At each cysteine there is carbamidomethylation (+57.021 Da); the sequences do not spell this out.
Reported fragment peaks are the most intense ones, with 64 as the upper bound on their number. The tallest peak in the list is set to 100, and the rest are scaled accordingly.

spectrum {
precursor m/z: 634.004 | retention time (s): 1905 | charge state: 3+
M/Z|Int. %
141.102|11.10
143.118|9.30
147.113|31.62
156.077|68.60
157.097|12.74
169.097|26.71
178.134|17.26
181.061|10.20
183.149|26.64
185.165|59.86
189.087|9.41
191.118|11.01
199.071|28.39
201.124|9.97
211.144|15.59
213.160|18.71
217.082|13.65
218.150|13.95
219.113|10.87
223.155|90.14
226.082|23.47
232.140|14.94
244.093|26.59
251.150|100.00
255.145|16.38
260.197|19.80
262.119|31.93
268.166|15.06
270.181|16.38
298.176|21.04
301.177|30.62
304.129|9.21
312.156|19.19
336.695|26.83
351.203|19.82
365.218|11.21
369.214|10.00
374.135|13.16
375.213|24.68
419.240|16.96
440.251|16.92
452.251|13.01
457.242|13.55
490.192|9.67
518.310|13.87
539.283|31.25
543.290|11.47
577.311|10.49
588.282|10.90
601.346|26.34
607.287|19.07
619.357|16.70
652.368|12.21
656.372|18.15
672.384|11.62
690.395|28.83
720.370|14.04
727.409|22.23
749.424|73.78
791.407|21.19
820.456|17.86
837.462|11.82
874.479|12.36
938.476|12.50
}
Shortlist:
  HIPAVTAFNEAPLSSFAK - high, 99%
PTMs: none
Molecular formula: C88H134N22O25
Matched intensity: 61%
Bond coverage: 14 of 17
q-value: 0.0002
Measured neutral mass: 1898.990 Da
Identified fragments:
| m/z | ion |
|---|---|
| 147.113 | y1 |
| 218.150 | y2 |
| 365.218 | y3 |
| 452.251 | y4 |
| 539.283 | y5 |
| 652.368 | y6 |
| 749.424 | y7 |
| 375.213 | y7^2+ |
| 820.456 | y8 |
| 251.150 | b2 |
| 419.240 | b4 |
| 518.310 | b5 |
| 619.357 | b6 |
| 690.395 | b7 |
| 837.462 | b8 |
| 201.124 | y2-NH3 |
| 601.346 | b6-H2O |
| 301.177 | b6-H2O^2+ |
| 672.384 | b7-H2O |
| 336.695 | b7-H2O^2+ |
| 223.155 | a2 |
| 141.102 | internal PA-CO |
| 169.097 | internal PA |
| 183.149 | internal IP-CO |
| 191.118 | internal AF-CO |
| 211.144 | internal IP |
| 219.113 | internal AF |
| 226.082 | internal NE-H2O |
| 244.093 | internal NE |
| 262.119 | internal FN |
| 268.166 | internal PAV |
| 298.176 | internal PLS |
| 369.214 | internal PAVT |
| 440.251 | internal PAVTA |
Further peaks fit a co-eluting peptide: ESLFAIM(+15.99)EVGR/2 at m/z 634.32, with b2 217.082, y2 232.140, y5 607.287, y6 720.370, y7 791.407, y8 938.476

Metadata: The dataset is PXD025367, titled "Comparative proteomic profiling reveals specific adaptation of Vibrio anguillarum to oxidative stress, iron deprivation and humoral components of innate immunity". In terms of species, the sample is from Vibrio anguillarum. The study examines how the fish pathogen Vibrio anguillarum adapts its proteome to conditions mimicking vibriosis: growth phase, oxidative stress, iron limitation and exposure to salmon serum (complement). Cell pellets and secretomes were profiled by label-free proteomics. The sample was digested using trypsin. Mass spectrometer: Q Exactive. Fragmentation method: HCD.